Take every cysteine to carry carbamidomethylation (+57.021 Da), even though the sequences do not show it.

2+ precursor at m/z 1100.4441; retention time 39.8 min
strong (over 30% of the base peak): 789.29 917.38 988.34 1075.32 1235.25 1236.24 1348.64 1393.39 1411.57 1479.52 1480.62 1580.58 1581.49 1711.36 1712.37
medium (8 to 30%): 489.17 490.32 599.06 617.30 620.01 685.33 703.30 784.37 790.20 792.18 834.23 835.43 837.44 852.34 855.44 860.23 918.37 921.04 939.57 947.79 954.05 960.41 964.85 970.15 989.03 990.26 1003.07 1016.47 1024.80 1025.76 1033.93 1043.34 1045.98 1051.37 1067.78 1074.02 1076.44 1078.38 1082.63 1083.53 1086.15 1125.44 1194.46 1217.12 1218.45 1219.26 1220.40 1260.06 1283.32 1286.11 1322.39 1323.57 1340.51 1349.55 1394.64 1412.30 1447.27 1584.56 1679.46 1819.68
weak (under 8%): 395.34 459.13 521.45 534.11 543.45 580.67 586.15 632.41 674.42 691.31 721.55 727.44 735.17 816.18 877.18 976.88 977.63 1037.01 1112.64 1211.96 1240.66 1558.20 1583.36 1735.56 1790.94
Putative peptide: SCSGEVTMLCSAGAGDKPEED, 0.99
Mods: only the fixed ones
Error: -1.3 ppm
Intensity explained: 56%
Bonds covered: 13 of 20
Protein match: PWWP domain-containing DNA repair factor 3A (Pwwp3a, Q6DID5)
Species: Mus musculus
Cleavage: one end was not made by the enzyme
Order taken from the database: S1-C2, S3-E5, G15-D16, P18-D21
Annotation: y4 (489.17); y5 +K (617.30); y7 +GD (789.29); y8 +A (860.23); y9 +G (917.38); y10 +A (988.34); y11 +S (1075.32); y12 +C (1235.25); y13 +L (1348.64); y14 +M (1479.52); y15 +T (1580.58); y16 +V (1679.46); y19²⁺ +SGE (976.88); b6 (620.01); b8 +TM (852.34); b10 +LC (1125.44); b12 +SA (1283.32); b13 +G (1340.51); b14 +A (1411.57); b16 +GD (1583.36); y12-NH3 (1218.45); b7-H2O (703.30); b8-H2O (834.23); b11-H2O (1194.46); b13-H2O (1322.39); b14-H2O (1393.39); y7 13C (790.20); y9 13C (918.37); y11 13C (1076.44); y12-NH3 13C (1219.26); y12 13C (1236.24); b13-H2O 13C (1323.57); y13 13C (1349.55); y14 13C (1480.62); y15 13C (1581.49)

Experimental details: The biological source of the sample is Mus musculus. The sample: run type: fraction series; material: testis; extract: phosphopeptides, SCX-IMAC enrichment; fraction: 3. Protease: trypsin. Spectra were recorded on LTQ Orbitrap using CID fragmentation. Fragment masses are of low resolution, good to about 0.5 m/z.